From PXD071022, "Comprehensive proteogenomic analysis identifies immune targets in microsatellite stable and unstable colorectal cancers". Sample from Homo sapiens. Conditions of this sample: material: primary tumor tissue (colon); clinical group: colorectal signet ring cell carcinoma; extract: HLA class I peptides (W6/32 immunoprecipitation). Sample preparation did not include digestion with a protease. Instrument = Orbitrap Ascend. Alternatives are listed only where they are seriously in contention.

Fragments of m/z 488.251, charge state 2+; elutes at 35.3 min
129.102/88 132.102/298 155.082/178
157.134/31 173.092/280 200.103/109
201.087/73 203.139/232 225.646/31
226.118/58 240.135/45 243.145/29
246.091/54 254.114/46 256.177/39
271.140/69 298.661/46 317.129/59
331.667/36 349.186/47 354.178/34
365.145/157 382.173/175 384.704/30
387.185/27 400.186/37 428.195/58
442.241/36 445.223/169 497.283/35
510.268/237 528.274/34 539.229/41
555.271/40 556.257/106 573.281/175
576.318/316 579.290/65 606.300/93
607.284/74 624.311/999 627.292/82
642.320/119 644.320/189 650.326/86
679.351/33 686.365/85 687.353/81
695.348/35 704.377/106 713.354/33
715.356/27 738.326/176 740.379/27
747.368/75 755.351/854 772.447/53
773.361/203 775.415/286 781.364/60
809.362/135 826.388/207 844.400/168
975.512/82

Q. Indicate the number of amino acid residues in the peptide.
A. Its length is 9 residues.

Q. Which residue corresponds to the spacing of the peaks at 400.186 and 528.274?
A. With a residue mass of 128.095, lysine (K) matches the gap of 128.088.

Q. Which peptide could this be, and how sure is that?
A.
  EAAQKNMAL, 0.99

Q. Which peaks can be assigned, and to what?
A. y1 = 132.102, a2 = 173.092, int(AQ) = 200.103, b2 = 201.087, y2 = 203.139, int(KN) = 243.145, int(NM) = 246.091, b3-H2O = 254.114, int(AAQ) = 271.140, int(NMA) = 317.129, b4-H2O = 382.173, b7^2 = 387.185, b4 = 400.186, int(AQKN) = 442.241, int(KNMA) = 445.223, b5-H2O = 510.268, b5 = 528.274, y5 = 576.318, b6-H2O = 624.311, b6 = 642.320, y6-NH3 = 687.353, y6 = 704.377, b7-H2O = 755.351, b7 = 773.361, y7 = 775.415, b8-H2O = 826.388, b8 = 844.400

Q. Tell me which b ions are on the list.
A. b2, b4, b5, b6, b7 and b8.